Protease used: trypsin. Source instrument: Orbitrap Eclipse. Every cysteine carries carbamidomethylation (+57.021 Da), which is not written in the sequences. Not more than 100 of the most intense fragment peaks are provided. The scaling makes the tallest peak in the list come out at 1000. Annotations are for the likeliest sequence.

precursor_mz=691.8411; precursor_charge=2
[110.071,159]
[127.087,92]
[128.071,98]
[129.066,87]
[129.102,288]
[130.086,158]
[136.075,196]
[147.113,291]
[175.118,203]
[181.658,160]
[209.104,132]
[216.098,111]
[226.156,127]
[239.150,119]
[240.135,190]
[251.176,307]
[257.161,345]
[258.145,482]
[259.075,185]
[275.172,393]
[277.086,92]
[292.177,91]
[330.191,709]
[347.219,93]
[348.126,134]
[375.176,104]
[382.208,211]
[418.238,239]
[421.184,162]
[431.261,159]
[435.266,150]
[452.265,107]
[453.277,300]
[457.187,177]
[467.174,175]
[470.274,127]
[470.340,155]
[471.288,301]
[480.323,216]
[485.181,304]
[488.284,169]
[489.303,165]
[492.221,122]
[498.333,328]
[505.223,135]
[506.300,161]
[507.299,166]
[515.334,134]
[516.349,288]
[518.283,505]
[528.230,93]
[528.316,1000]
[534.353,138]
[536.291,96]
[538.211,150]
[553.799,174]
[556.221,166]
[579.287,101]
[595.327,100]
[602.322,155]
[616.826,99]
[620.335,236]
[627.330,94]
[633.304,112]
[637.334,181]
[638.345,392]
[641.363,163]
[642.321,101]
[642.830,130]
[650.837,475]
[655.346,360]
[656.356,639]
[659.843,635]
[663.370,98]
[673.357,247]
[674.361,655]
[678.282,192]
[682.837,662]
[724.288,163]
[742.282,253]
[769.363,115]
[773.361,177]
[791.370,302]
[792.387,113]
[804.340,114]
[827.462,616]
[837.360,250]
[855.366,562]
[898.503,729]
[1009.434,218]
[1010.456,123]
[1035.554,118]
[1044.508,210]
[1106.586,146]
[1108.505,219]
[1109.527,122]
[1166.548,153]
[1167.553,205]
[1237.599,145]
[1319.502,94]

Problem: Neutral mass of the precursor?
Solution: The m/z less the proton mass (1.00728), all multiplied by 2, is 1381.668 Da.

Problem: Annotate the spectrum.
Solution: 147.113 [y1], 275.172 [y2], 431.261 [y4], 528.316 [y5], 827.462 [y8], 898.503 [y9], 1035.554 [y10], 518.283 [y10^2+], 1106.586 [y11], 553.799 [y11^2+], 627.330 [y12^2+], 277.086 [b2], 348.126 [b3], 485.181 [b4], 556.221 [b5], 742.282 [b7], 855.366 [b8], 1009.434 [b10], 505.223 [b10^2+], 1108.505 [b11], 129.102 [y1-H2O], 130.086 [y1-NH3], 257.161 [y2-H2O], 258.145 [y2-NH3], 259.075 [b2-H2O], 421.184 [b4-CH4SO], 467.174 [b4-H2O], 492.221 [b5-CH4SO], 538.211 [b5-H2O], 678.282 [b7-CH4SO], 791.370 [b8-CH4SO], 837.360 [b8-H2O], 1044.508 [b11-CH4SO], 457.187 [a4], 659.843 [parent-CH4SO^2+], 682.837 [parent-H2O^2+], 382.208 [int. PGVQ], 110.071 [immonium H]

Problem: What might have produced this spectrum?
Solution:
  EM(+15.99)AHAGELPGVQK	0.99

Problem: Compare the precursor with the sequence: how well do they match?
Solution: The mass error is +1.2 ppm, as the calculated m/z is 691.8403.

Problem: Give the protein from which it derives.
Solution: Small ribosomal subunit protein uS14B (rpsZ, P9WH57), residues 46 to 58.